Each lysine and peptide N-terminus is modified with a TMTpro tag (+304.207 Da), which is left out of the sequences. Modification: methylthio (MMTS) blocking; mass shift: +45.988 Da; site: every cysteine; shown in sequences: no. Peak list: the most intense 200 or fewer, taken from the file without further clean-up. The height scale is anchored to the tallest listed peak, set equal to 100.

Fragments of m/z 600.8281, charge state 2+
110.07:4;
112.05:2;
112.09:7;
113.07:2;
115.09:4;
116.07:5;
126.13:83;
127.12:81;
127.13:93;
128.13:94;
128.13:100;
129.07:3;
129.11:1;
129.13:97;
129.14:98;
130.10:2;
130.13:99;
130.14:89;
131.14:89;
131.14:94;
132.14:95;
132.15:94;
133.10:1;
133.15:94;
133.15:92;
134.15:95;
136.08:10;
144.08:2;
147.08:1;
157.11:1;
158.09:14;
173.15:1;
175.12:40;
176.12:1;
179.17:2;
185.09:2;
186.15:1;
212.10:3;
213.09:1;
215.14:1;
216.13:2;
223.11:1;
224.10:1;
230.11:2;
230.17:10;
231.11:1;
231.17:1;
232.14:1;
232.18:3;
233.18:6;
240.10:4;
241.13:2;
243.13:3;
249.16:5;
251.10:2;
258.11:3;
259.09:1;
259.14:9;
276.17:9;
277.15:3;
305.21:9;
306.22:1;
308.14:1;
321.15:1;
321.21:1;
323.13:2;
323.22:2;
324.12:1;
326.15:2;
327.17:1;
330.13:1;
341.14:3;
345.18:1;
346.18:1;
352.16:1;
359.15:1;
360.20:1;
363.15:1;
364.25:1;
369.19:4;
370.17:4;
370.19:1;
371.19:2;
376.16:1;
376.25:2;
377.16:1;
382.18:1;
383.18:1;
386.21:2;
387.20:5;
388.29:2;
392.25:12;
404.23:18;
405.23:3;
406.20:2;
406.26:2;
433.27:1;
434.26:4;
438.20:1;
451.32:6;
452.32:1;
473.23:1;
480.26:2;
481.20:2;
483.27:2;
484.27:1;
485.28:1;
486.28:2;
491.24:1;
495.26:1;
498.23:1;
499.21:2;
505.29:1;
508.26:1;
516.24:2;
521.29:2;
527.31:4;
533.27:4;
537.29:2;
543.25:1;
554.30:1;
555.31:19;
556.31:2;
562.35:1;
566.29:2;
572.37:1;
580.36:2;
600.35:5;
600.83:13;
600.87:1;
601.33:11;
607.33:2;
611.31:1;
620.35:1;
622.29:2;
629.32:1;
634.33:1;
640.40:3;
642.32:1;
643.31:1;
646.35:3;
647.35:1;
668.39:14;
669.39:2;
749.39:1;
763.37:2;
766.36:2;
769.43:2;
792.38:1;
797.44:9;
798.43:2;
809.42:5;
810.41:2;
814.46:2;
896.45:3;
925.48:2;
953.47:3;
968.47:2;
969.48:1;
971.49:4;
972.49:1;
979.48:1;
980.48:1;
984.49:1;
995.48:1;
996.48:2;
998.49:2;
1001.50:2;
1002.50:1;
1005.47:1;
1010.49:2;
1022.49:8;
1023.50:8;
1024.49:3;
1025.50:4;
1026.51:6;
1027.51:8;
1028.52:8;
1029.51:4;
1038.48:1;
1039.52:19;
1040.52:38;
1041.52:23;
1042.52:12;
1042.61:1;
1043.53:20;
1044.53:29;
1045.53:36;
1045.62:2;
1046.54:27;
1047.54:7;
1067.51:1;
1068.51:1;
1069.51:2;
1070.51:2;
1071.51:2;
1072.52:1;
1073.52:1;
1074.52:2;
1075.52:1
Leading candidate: SYIEQTR (99%)
Precursor error: -4.5 ppm; Explained intensity: 78%; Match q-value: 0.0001; Species: Homo sapiens; Neutral mass: 1199.642 Da; Specificity: one end was not made by the enzyme; Stretches of unproven order: none
Peak labels: 175.12 (y1 +R), 276.17 (y2 +T), 404.23 (y3 +Q), 533.27 (y4 +E), 646.35 (y5 +I), 809.42 (y6 +Y), 392.25 (b1 +S), 555.31 (b2 +Y), 668.39 (b3 +I), 797.44 (b4 +E), 157.11 (y1-H2O), 158.09 (y1-NH3), 259.14 (y2-NH3), 386.21 (y3-H2O), 387.20 (y3-NH3), 516.24 (y4-NH3), 629.32 (y5-NH3), 792.38 (y6-NH3), 537.29 (b2-H2O), 364.25 (a1), 527.31 (a2), 640.40 (a3), 600.83 (prec 2+), 341.14 (EQT-H2O internal), 359.15 (EQT internal), 371.19 (IEQ internal), 406.20 (YIE internal), 112.09 (immonium R-NH3), 129.11 (immonium R), 136.08 (immonium Y), 305.21 (tag ion), 126.13 (reporter ion), 127.12 (reporter ion), 127.13 (reporter ion), 128.13 (reporter ion), 128.13 (reporter ion), 129.13 (reporter ion), 129.14 (reporter ion), 130.13 (reporter ion), 130.14 (reporter ion), 131.14 (reporter ion), 131.14 (reporter ion), 132.14 (reporter ion), 132.15 (reporter ion), 133.15 (reporter ion), 133.15 (reporter ion), 134.15 (reporter ion), 176.12 (y1 isotope), 306.22 (tag ion isotope), 405.23 (y3 isotope), 556.31 (b2 isotope), 601.33 (prec 2+ isotope), 669.39 (b3 isotope), 810.41 (y6 isotope)

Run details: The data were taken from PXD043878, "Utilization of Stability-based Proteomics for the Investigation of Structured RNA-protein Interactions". The material is from Homo sapiens. The digestion used trypsin. Setup: Orbitrap Exploris 480, HCD.